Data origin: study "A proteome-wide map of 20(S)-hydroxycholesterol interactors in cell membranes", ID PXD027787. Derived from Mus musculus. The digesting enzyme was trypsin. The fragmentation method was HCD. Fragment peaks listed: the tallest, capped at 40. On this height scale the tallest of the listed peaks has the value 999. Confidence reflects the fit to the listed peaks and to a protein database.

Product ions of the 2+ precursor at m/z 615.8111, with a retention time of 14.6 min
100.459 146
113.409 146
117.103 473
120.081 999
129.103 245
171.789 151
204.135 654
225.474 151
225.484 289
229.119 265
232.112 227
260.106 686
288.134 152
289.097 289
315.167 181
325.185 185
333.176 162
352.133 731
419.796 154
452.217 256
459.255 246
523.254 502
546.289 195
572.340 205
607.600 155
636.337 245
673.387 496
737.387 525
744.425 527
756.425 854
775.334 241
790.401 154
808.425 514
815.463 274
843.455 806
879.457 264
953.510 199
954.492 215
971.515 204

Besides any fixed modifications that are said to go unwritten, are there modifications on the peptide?
The answer is yes: carbamidomethylation on C2.

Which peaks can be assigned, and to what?
204.135: y2
333.176: y3
546.289: y5
756.425: y7
843.455: y8
971.515: y9
260.106: b2
129.103: y1-H2O
315.167: y3-H2O
953.510: y9-H2O
954.492: y9-NH3
232.112: a2
325.185: internal PIN

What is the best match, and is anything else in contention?
#1 VC(+57.02)QSPINVEGK - 99%

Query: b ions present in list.
b2.

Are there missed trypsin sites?
No missed cleavages.

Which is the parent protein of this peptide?
Type 1 phosphatidylinositol 4,5-bisphosphate 4-phosphatase (Pip4p1, Q3TWL2), residues 93 to 103.